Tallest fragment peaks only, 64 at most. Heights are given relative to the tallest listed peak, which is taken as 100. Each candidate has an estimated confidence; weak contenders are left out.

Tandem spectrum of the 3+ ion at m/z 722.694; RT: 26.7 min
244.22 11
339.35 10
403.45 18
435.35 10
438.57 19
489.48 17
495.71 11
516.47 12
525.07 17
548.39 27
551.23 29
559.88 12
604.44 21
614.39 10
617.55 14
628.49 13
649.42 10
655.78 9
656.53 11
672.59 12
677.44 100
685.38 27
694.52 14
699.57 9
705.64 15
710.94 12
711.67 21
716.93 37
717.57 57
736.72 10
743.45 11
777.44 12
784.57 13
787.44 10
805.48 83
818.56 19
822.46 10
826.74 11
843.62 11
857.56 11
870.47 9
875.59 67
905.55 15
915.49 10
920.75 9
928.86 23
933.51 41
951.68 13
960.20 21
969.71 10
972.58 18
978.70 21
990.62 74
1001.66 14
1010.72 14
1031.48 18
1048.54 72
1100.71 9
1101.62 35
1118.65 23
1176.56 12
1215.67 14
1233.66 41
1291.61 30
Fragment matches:
ion	m/z
y4	489.48
y5	604.44
y6	717.57
y7	818.56
y8	875.59
y8++	438.57
y9	990.62
y9++	495.71
y10	1118.65
y10++	559.88
y11	1233.66
y11++	617.55
b3	435.35
b4	548.39
b5	677.44
b5++	339.35
b6	805.48
b6++	403.45
b7	933.51
b8	1048.54
b8++	525.07
b9	1176.56
b10	1291.61
b16++	960.20
b17++	1010.72
y9-H2O	972.58
y10-NH3	1101.62
y11-H2O	1215.67
y12-H2O++	672.59
b6-H2O	787.44
b8-NH3	1031.48
b17-H2O++	1001.66
a5	649.42
a6	777.44
a7	905.55
y8-H2O or y15-H2O++	857.56
p-H2O+++	716.93
Plausible peptides: {"YRDLEQQDQDGTLDKLTK": "almost certain"}
Formula: C91H148N26O35 | Calculated monoisotopic mass: 2165.0600 Da | Explained intensity: 74% | Backbone bonds with an ion: 14 of 17 | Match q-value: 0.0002 | Neutral mass: 2165.060 Da | Order taken from the database: Y1-D3, K15-L16

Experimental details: Conditions of this sample: run type: fraction series; organism: Candidatus Nanohaloarchaeum antarcticus with Halorubrum lacusprofundi (enrichment co-culture); material: cells (whole cell protein extract); extract: SDS-PAGE gel slice, in-gel trypsin digest; fraction: gel slice below 52 kDa. The digest was prepared with trypsin. Spectrometer: Orbitrap Fusion Lumos. MS2 resolution: low (0.5 m/z tolerance).